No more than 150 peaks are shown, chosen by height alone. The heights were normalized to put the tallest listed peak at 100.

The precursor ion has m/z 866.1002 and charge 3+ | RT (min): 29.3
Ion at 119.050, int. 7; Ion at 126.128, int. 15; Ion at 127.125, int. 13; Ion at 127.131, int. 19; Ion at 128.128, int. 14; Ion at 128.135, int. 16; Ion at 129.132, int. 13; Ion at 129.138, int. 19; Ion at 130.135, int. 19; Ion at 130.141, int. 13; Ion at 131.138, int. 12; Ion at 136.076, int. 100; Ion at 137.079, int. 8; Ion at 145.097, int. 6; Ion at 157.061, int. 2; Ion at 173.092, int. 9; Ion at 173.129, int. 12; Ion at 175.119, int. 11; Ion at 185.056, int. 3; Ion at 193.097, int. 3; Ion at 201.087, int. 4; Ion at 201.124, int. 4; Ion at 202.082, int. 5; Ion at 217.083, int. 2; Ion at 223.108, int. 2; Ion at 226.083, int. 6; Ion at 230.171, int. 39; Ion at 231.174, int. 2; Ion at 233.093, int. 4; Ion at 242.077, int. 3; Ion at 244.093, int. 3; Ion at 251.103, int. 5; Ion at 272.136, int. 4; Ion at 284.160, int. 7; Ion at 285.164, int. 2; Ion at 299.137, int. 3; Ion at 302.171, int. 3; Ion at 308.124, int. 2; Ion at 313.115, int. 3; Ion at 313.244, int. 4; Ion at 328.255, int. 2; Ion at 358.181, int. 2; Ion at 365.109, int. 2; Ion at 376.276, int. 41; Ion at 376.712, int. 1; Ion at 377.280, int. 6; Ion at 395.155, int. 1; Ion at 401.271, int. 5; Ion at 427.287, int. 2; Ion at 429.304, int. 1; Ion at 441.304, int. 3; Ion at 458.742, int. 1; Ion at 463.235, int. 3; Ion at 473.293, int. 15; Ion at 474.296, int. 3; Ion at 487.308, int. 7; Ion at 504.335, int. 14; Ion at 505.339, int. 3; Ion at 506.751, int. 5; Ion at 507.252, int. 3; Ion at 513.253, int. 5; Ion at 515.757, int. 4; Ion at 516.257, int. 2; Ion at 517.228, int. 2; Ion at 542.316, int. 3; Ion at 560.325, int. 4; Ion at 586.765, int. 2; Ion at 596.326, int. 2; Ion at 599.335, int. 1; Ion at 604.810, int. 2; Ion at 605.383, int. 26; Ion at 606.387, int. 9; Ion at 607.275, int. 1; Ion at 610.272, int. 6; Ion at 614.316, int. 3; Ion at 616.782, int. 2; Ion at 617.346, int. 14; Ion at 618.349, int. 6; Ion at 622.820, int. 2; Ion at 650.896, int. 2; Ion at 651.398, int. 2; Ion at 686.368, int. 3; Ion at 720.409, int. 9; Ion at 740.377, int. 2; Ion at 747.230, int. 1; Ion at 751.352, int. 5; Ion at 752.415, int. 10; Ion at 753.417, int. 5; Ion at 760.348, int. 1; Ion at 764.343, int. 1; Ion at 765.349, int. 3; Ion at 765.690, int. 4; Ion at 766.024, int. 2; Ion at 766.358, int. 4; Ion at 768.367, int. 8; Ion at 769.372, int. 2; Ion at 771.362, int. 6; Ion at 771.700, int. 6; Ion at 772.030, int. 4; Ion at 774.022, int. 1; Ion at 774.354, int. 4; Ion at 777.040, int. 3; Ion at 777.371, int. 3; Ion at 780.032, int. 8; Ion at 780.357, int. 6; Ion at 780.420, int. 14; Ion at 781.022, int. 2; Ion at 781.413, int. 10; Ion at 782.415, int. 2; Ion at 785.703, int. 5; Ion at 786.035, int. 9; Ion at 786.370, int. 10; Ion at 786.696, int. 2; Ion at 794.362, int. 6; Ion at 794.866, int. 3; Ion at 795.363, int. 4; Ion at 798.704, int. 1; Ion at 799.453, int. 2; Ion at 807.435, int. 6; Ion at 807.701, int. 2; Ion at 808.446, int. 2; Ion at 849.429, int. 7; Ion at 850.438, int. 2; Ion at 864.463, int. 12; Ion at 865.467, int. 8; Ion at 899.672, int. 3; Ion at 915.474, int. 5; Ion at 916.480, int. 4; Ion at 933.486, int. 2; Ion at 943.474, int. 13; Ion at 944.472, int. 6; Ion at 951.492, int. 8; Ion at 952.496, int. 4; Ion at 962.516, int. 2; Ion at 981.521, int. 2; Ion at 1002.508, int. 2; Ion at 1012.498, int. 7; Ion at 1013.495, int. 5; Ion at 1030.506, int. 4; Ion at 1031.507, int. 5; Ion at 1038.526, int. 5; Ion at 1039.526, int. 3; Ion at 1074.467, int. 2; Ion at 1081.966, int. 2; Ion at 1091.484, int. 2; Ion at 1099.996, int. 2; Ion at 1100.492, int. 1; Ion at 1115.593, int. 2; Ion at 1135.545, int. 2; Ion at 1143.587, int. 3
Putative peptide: K[TMT6plex]DSGYYSLTAENSSGSDTQK[TMT6plex]
ID confidence: 0.95
Also possible: none
Formula: C104[13C]8H176N26[15N]2O42 | Taxon: Mus musculus | Measured neutral mass: 2595.279 Da
Peak annotations:
ion	m/z
reporter ion	126.13
reporter ion	127.13
reporter ion	127.13
reporter ion	128.13
reporter ion	128.14
reporter ion	129.13
reporter ion	129.14
reporter ion	130.14
reporter ion	130.14
reporter ion	131.14
immonium Y	136.08
immonium Y isotope	137.08
int TA-CO	145.10
int TA	173.09
int SL-CO	173.13
int AE	201.09
int SL	201.12
int NS	202.08
int DT	217.08
int YS-CO	223.11
int EN-H2O	226.08
intact tag	230.17
intact tag isotope	231.17
int YS-H2O	233.09
int EN	244.09
int YS	251.10
int SLT-H2O	284.16
int SLT-H2O isotope	285.16
int SLT	302.17
int SGY	308.12
y1	376.28
y1 isotope	377.28
b6-H2O++	463.24
b2	473.29
b2 isotope	474.30
y2-NH3	487.31
y2	504.34
y2 isotope	505.34
b7-H2O++	506.75
b7-H2O++ isotope	507.25
b7++	515.76
b7++ isotope	516.26
b3-H2O	542.32
b3	560.33
b4-H2O	599.34
y3	605.38
y3 isotope	606.39
b4	617.35
b4 isotope	618.35
b9++	622.82
y4	720.41
y5	807.44
y5 isotope	808.45
y6	864.46
y6 isotope	865.47
a6	915.47
a6 isotope	916.48
y7-H2O	933.49
b6	943.47
b6 isotope	944.47
y7	951.49
y7 isotope	952.50
a7	1002.51
b7-H2O	1012.50
b7-H2O isotope	1013.50
b7	1030.51
y8	1038.53
y8 isotope	1039.53
a8	1115.59
y9-NH3	1135.55
b8	1143.59

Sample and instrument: Sample from Mus musculus. The sample: strain: C57BL/6 background; material: tibialis anterior muscle; health: mixed: healthy and Duchenne muscular dystrophy models; time: 80 weeks of age; multiplexed genotypes: wild type, mdx, mdx52 (3 mice each); fraction: IEF fraction 46. The peptides come from proteins digested with trypsin. Acquisition: HCD on Q Exactive.